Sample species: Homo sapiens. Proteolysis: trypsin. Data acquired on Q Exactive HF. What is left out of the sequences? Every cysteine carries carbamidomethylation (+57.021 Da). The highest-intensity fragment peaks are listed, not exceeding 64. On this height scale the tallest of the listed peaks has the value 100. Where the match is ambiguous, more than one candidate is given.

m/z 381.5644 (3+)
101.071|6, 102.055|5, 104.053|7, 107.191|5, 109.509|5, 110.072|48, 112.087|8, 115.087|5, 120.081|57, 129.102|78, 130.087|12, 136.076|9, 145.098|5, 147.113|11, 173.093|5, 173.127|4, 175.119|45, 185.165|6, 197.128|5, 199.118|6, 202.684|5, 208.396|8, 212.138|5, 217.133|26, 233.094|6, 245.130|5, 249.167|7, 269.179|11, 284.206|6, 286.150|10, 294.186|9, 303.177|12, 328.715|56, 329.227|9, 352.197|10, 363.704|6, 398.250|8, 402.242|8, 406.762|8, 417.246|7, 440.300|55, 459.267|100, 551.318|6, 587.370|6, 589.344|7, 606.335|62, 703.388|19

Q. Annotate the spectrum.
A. 101.071: imm Q, 112.087: imm R-NH3, 120.081: imm F, 175.119: y1, 199.118: b1, 212.138: b3-NH3++, 217.133: int PF-CO, 245.130: int PF, 269.179: b4++, 284.206: a2, 286.150: y2-NH3, 303.177: y2, 352.197: y6++, 402.242: y3, 440.300: b3, 459.267: y4, 606.335: y5, 703.388: y6

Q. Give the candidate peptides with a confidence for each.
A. [+42.0106]-RLKPFGVQR
Estimated confidence: probable, 85%
Other possibilities: anything else [unlikely, 15%]

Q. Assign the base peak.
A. The peak at m/z 459.267 is y4: the last 4 residues (GVQR), charge 1+.